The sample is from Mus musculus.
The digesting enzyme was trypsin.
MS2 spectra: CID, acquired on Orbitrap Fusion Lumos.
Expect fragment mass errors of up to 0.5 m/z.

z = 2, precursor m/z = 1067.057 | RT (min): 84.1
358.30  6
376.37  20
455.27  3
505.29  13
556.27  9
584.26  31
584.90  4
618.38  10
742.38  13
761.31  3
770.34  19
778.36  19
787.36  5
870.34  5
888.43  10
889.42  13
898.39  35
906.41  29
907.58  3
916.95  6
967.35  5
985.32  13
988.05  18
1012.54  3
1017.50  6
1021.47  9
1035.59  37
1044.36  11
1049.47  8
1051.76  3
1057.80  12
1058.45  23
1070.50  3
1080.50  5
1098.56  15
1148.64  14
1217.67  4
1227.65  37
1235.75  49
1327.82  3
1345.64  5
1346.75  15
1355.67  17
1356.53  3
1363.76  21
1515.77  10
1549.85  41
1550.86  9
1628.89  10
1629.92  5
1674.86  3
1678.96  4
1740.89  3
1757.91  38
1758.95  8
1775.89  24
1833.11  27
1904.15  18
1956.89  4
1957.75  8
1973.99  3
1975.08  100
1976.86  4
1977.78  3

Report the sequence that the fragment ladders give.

The precursor m/z of 1067.057 at charge 2+ translates to a neutral mass of 2132.099 Da.

y ions in order from the C-terminus, measured from water plus a proton (19.018):
y1 376.37: +357.35 = K(+229.16)
y2 505.29: +128.92 = E
y3 618.38: +113.09 = L/I
y4 778.36: +159.98 = C(+57.02)
y5 906.41: +128.05 = Q
y6 1035.59: +129.18 = E
y7 1148.64: +113.05 = L/I
y8 1235.75: +87.11 = S
y9 1363.76: +128.01 = Q
y10 1549.85: +186.09 = W
y11 1678.96: +129.11 = E
y12 1775.89: +96.93 = P
y13 1833.11: +57.22 = G
From the final y ion to the full peptide (MH+): 300.00 = A with the terminal +229.16

b ions in order from the N-terminus, measured from a proton (1.007):
b ion 455.27: +454.26 = a gap that may be P + Q, after taking off the terminal +229.16 (this step gives no order)
b ion 584.26: +128.99 = E
b ion 770.34: +186.08 = W
b ion 898.39: +128.05 = Q
b ion 985.32: +86.93 = S
b ion 1098.56: +113.24 = L/I
b ion 1227.65: +129.09 = E
b ion 1355.67: +128.02 = Q
b ion 1515.77: +160.10 = C(+57.02)
b ion 1628.89: +113.12 = L/I
b ion 1757.91: +129.02 = E
From the last b ion up to MH+ less water: 357.19 = K(+229.16)

The matched peptide reads [TMT6plex]-AGPEWQSLEQC[Carbamidomethyl]LEK[TMT6plex] and has a calculated mass of 2132.098 Da. The ladders do not distinguish L from I.

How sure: very high, 99%
Explained peaks: 376.37 -> y1, 455.27 -> b3, 505.29 -> y2, 556.27 -> a4, 584.26 -> b4, 618.38 -> y3, 742.38 -> a5, 761.31 -> y4-NH3, 770.34 -> b5, 778.36 -> y4, 870.34 -> a6, 888.43 -> y12++ or y5-H2O, 889.42 -> y5-NH3, 898.39 -> b6, 906.41 -> y5, 907.58 -> y5 iso1, 916.95 -> y13++, 967.35 -> b7-H2O, 985.32 -> b7, 1017.50 -> y6-H2O, 1035.59 -> y6, 1070.50 -> a8, 1080.50 -> b8-H2O, 1098.56 -> b8, 1148.64 -> y7, 1217.67 -> y8-H2O, 1227.65 -> b9, 1235.75 -> y8, 1327.82 -> a10, 1345.64 -> y9-H2O, 1346.75 -> y9-NH3, 1355.67 -> b10, 1356.53 -> b10 iso1, 1363.76 -> y9, 1515.77 -> b11, 1549.85 -> y10, 1550.86 -> y10 iso1, 1628.89 -> b12, 1629.92 -> b12 iso1, 1678.96 -> y11, 1740.89 -> b13-NH3, 1757.91 -> b13, 1758.95 -> b13 iso1, 1775.89 -> y12, 1833.11 -> y13